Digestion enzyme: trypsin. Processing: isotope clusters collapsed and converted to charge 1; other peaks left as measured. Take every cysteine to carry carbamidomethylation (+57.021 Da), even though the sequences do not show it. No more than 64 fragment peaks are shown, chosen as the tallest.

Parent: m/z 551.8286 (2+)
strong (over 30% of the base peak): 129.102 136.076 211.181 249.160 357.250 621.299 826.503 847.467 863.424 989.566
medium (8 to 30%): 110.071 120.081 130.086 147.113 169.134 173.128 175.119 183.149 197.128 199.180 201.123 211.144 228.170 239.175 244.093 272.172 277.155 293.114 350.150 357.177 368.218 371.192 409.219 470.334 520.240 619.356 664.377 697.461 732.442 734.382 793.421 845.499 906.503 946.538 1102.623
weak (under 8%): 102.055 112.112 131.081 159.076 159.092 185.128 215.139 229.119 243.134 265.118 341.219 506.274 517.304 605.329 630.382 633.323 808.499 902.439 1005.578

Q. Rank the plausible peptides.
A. {"IYENLLPIK": "high"}

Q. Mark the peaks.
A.
- 102.055: imm(E)
- 129.102: y1-H2O
- 130.086: y1-NH3
- 136.076: imm(Y)
- 147.113: y1
- 183.149: int. LP-CO
- 211.144: int. LP
- 244.093: int. EN
- 249.160: a2
- 265.118: int. YE-CO
- 277.155: b2
- 293.114: int. YE
- 341.219: int. NLL
- 357.177: int. ENL
- 357.250: y3
- 470.334: y4
- 520.240: b4
- 605.329: a5
- 633.323: b5
- 697.461: y6
- 808.499: y7-H2O
- 826.503: y7
- 989.566: y8

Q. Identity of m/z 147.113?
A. The ion y1 accounts for m/z 147.113: the last residue (K), charge 1+.

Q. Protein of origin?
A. Retinoblastoma-binding protein 5 homolog isoform X1 (LOC104228889, A0A1U7WIG9, Nicotiana sylvestris), residues 242 to 250; the same sequence is also encoded elsewhere (other genes: 2).

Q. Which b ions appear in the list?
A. b2, b4 and b5.

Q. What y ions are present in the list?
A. y1, y3, y4, y6, y7 and y8.